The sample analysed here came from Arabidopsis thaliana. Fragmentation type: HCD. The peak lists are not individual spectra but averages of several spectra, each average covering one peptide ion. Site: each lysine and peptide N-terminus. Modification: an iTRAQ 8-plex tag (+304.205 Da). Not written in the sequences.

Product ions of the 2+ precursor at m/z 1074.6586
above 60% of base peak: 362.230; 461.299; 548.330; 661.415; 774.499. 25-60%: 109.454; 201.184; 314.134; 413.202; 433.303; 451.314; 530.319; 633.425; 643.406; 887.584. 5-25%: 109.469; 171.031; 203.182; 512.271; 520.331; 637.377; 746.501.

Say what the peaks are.
314.134: internal PTD | 362.230: b1 | 413.202: internal PTDV | 433.303: a2 | 451.314: y1 | 461.299: b2 | 512.271: internal PTDVV | 520.331: a3 | 530.319: b3-H2O | 548.330: b3 | 633.425: a4 | 637.377: y3 | 643.406: b4-H2O | 661.415: b4 | 746.501: a5 | 774.499: b5 | 887.584: b6

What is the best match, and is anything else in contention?
GVSLLLPTDVVIADK (near certain)